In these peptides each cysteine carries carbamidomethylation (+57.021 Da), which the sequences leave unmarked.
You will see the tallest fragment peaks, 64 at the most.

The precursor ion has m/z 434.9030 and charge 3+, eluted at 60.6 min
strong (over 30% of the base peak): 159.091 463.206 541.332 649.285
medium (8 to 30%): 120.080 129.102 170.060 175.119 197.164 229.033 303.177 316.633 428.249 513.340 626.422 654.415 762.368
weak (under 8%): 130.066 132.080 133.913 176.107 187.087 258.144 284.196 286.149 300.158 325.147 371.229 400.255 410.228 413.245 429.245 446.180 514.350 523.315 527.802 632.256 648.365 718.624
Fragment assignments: 159.091 [imm. W] | 175.119 [y1] | 258.144 [b2] | 284.196 [GLL internal] | 286.149 [y2-NH3] | 303.177 [y2] | 316.633 [y4-NH3²⁺] | 325.147 [y4²⁺] | 400.255 [a4] | 428.249 [b4] | 446.180 [y3-NH3] | 463.206 [y3] | 513.340 [a5] | 541.332 [b5] | 626.422 [a6] | 632.256 [y4-NH3] | 649.285 [y4] | 654.415 [b6] | 762.368 [y5]
Suggested sequence: KEGLLLWCQR, probability 99%
PTMs: only the fixed ones
Molecular formula: C58H95N17O15S
Theoretical neutral mass: 1301.6914 Da
Error: -3.3 ppm
Explained intensity: 78%
Bond coverage: 7 of 9
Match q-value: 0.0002
Order not fixed by the main ion series: K1-E2, G3-L4

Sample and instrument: The sample was prepared from Homo sapiens. Conditions of this sample: material: frontal cortex; clinical group: Alzheimer's disease. Cleavage enzyme: Lys-N. Acquisition details: instrument Orbitrap Eclipse, fragmentation HCD.